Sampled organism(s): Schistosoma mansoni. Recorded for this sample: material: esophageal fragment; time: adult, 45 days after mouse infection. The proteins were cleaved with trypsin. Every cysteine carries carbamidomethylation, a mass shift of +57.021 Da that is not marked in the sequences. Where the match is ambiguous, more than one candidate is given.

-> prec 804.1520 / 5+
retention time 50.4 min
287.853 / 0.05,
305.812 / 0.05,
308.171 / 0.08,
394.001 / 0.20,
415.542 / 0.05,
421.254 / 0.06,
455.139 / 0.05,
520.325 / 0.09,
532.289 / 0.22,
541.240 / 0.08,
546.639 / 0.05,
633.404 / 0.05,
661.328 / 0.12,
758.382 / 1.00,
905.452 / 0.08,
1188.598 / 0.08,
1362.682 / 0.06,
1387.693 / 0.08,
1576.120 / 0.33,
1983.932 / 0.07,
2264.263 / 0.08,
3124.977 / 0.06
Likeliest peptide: VIGLHISNDTDDQCHEEDKTDETENDTFPEWQAK [60%] / other [40%]
Neutral mass: 4015.724 Da
Matched peaks: 758.382 [y6] | 532.289 [y4] | 661.328 [y5] | 520.325 [b5] | 905.452 [y7] | 308.171 [int(GLH)] | 541.240 [int(PEWQ)] | 421.254 [int(IGLH)] | 633.404 [b6]